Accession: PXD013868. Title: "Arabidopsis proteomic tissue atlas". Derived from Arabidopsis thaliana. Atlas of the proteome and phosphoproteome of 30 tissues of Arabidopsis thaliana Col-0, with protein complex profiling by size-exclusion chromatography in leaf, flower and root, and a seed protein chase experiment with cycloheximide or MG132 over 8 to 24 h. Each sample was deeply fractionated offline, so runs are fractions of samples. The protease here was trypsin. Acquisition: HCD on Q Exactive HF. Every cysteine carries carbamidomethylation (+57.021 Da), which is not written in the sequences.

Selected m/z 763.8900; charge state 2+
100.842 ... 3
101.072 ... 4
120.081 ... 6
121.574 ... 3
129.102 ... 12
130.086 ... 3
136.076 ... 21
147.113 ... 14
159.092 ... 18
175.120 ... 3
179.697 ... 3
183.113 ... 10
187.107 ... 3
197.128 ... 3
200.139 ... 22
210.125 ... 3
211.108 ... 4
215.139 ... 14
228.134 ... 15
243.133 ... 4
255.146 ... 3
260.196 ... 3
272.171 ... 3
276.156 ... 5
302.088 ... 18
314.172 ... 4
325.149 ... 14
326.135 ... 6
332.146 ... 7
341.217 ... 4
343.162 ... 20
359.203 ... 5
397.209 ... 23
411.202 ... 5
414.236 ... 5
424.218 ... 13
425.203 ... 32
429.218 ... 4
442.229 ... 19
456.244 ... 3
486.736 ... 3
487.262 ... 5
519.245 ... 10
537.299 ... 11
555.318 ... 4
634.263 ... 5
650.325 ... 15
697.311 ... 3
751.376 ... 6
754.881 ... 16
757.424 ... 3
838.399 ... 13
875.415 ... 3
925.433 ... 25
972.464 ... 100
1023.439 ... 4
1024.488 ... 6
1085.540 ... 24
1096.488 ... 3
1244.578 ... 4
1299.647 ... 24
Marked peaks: a1 101.07, y1-H2O 129.10, y1-NH3 130.09, y1 147.11, a2 200.14, b2-H2O 210.13, b2-NH3 211.11, b2 228.13, y2 276.16, internal VDV 314.17, b3-H2O 325.15, b3-NH3 326.14, b3 343.16, a4 414.24, b4-H2O 424.22, b4-NH3 425.20, b4 442.23, y8++ 486.74, y4 519.25, b5-H2O 537.30, b5 555.32, y5 634.26, y11++ 650.33, internal PLQDQD 697.31, parent-H2O++ 754.88, y7 875.42, y8 972.46, y9 1085.54, y11 1299.65
Candidates: {"QVDVLPLQDQDEK": "confident, 99%"}
PTMs: none; Formula: C65H107N17O25; Calculated mass: 1525.7624 Da; Precursor error: +2.0 ppm; Cleavages seen: 9 of 12; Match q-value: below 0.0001; Observed mass: 1525.765 Da; Order not fixed by the main ion series: Q1-V2, L7-Q8, Q10-D11